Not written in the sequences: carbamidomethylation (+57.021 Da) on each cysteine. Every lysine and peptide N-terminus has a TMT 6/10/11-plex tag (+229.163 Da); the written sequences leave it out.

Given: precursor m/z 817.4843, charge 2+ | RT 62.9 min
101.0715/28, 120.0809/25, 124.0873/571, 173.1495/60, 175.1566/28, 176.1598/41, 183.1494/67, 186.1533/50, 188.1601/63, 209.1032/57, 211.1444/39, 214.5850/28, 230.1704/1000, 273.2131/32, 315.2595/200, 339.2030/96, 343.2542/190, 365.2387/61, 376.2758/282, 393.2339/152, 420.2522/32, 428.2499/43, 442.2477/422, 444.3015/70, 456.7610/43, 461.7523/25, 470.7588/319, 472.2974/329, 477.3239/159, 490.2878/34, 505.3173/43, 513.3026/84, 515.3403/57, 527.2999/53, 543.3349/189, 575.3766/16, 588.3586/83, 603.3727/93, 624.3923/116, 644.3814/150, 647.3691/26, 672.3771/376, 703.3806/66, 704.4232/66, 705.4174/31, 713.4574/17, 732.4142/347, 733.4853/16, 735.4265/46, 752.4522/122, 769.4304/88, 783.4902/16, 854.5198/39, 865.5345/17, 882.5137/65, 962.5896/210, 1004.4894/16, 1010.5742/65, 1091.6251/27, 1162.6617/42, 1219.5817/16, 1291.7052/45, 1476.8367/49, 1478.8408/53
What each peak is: {"101.0715": "imm(Q)", "120.0809": "imm(F)", "230.1704": "cleaved tag", "315.2595": "a1+", "339.2030": "int PIQ", "343.2542": "b1+", "376.2758": "y1+", "444.3015": "a2+", "472.2974": "b2+", "477.3239": "y2+", "515.3403": "a3+", "543.3349": "b3+", "624.3923": "y3+", "644.3814": "a4+", "672.3771": "b4+", "735.4265": "y4-NH3+", "752.4522": "y4+", "769.4304": "b5+", "854.5198": "a6+", "865.5345": "y5+", "882.5137": "b6+", "962.5896": "y6+", "1010.5742": "b7+", "1091.6251": "y7+", "1162.6617": "y8+", "1291.7052": "y9+"}
Suggested sequence: IEAEPIQFTK, 99%
Share of listed intensity explained: 55% | Protein match: Titin (Ttn, A2ASS6) | Neutral mass: 1632.954 Da

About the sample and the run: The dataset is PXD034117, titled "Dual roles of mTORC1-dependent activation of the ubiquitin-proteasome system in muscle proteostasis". The sample was sourced from Mus musculus. Sample conditions: material: skeletal muscle. Digest: trypsin. For these measurements the instrument was Q Exactive HF.